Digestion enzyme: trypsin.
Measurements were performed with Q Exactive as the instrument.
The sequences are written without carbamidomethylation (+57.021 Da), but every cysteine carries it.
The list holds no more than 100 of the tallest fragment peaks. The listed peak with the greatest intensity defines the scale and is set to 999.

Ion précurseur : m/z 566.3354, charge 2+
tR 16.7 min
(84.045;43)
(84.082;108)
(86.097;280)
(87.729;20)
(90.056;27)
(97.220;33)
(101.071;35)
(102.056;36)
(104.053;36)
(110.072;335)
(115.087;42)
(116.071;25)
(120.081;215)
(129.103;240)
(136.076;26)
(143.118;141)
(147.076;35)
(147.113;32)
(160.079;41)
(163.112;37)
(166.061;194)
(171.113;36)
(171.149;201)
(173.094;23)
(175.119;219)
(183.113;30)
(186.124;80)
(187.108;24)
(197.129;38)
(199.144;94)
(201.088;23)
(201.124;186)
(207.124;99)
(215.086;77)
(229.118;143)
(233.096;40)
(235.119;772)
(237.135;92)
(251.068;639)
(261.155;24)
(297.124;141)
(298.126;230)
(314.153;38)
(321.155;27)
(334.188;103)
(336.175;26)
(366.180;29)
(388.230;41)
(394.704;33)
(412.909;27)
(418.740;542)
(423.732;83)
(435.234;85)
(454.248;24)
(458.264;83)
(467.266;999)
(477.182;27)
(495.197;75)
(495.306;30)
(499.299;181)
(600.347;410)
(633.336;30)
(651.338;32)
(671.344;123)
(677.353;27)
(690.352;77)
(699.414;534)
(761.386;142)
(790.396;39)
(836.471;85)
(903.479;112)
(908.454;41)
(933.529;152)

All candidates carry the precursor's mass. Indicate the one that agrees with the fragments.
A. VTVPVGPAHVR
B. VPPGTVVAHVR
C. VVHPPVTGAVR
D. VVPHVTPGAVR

Option D: VVPHVTPGAVR. Matched b and y ions per candidate: 2 for A, 2 for B, 5 for C and 9 for D.

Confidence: confident
Explained peaks:
* 175.119 = y1
* 499.299 = y5
* 600.347 = y6
* 699.414 = y7
* 836.471 = y8
* 418.740 = y8^2
* 933.529 = y9
* 467.266 = y9^2
* 199.144 = b2
* 458.264 = y9-H2O^2
* 171.149 = a2
* 143.118 = AV-CO internal
* 171.113 = AV internal
* 183.113 = VT-H2O internal
* 197.129 = VP internal
* 201.124 = VT internal
* 207.124 = PH-CO internal
* 235.119 = PH internal
* 237.135 = HV internal
* 334.188 = VPH internal
* 435.234 = PHVT internal
* 110.072 = H immonium